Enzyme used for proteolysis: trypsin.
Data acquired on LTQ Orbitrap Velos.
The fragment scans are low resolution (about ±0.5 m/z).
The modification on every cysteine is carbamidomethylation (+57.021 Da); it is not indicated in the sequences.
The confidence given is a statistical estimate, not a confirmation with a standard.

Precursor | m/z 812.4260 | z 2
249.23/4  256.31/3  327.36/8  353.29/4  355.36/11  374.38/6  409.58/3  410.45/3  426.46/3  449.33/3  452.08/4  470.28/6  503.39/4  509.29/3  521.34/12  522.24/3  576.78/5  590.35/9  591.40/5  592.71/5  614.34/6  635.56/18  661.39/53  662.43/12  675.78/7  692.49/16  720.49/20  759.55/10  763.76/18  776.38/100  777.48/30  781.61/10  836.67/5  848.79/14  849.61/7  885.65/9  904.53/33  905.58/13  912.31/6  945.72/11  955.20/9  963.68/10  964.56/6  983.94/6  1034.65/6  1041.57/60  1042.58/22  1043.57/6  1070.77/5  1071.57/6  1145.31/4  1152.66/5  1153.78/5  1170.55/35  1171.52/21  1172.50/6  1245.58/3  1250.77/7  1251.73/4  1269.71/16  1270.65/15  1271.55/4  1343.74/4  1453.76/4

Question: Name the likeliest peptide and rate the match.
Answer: VAAIVEHKDASEAQR
Match probability: 0.99
Close rivals: none close

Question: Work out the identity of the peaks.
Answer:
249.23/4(unknown)  256.31/3(unknown)  327.36/8(a4)  353.29/4(unknown)  355.36/11(b4)  374.38/6(y3)  409.58/3(unknown)  410.45/3(unknown)  426.46/3(a5)  449.33/3(unknown)  452.08/4(unknown)  470.28/6(unknown)  503.39/4(y4)  509.29/3(unknown)  521.34/12(y9++)  522.24/3(unknown)  576.78/5(unknown)  590.35/9(y5)  591.40/5(unknown)  592.71/5(unknown)  614.34/6(unknown)  635.56/18(y11++)  661.39/53(y6)  662.43/12(y6 iso1)  675.78/7(unknown)  692.49/16(unknown)  720.49/20(b7)  759.55/10(unknown)  763.76/18(unknown)  776.38/100(y7)  777.48/30(y7 iso1)  781.61/10(unknown)  836.67/5(unknown)  848.79/14(unknown)  849.61/7(unknown)  885.65/9(unknown)  904.53/33(y8)  905.58/13(y8 iso1)  912.31/6(unknown)  945.72/11(b9-H2O)  955.20/9(unknown)  963.68/10(b9)  964.56/6(b9 iso1)  983.94/6(unknown)  1034.65/6(b10)  1041.57/60(y9)  1042.58/22(y9 iso1)  1043.57/6(unknown)  1070.77/5(unknown)  1071.57/6(unknown)  1145.31/4(unknown)  1152.66/5(y10-H2O)  1153.78/5(unknown)  1170.55/35(y10)  1171.52/21(y10 iso1)  1172.50/6(unknown)  1245.58/3(unknown)  1250.77/7(b12)  1251.73/4(unknown)  1269.71/16(y11)  1270.65/15(y11 iso1)  1271.55/4(unknown)  1343.74/4(unknown)  1453.76/4(y13)

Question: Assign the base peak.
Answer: Peak at m/z 776.38, assigned y7: the last 7 residues (DASEAQR), charge 1+.

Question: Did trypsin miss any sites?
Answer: 1 (after K8).